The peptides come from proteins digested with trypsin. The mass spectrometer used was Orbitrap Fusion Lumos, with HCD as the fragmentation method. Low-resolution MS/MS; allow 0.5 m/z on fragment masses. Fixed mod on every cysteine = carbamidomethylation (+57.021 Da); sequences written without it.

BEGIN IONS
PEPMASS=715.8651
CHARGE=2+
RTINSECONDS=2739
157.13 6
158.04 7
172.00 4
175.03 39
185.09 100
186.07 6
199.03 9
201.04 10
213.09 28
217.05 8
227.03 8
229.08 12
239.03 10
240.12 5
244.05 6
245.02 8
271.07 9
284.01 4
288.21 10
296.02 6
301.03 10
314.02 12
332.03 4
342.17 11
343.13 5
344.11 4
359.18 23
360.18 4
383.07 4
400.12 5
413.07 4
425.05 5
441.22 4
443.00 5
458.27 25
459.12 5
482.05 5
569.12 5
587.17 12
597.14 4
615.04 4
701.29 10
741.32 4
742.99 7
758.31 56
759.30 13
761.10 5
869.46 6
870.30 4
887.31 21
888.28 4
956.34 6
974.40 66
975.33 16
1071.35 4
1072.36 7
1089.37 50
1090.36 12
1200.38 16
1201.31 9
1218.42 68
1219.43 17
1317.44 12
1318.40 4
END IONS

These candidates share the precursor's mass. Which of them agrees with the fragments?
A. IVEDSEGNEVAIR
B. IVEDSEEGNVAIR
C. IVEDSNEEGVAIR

The answer is A, IVEDSEGNEVAIR.

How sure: 99%
Peak labels: {"a2": 185.09, "y11": 1218.42, "y9": 974.40, "y7": 758.31, "y10": 1089.37, "y1": 175.03, "b2": 213.09, "y4": 458.27, "y3": 359.18, "y8": 887.31, "y11 13C": 1219.43, "y11-H2O": 1200.38, "y9 13C": 975.33, "y7 13C": 759.30, "a3": 314.02, "y10 13C": 1090.36, "y12": 1317.44, "y5": 587.17, "b3": 342.17, "y6": 701.29, "y2": 288.21, "y11-H2O 13C": 1201.31, "y2-NH3": 271.07, "y1-NH3": 158.04, "y8-H2O": 869.46, "y1-H2O": 157.13, "y5-H2O": 569.12, "y4 13C": 459.12, "y4-NH3": 441.22, "y3 13C": 360.18, "y8 13C": 888.28, "y7-NH3": 741.32, "y12 13C": 1318.40, "y10-H2O": 1071.35}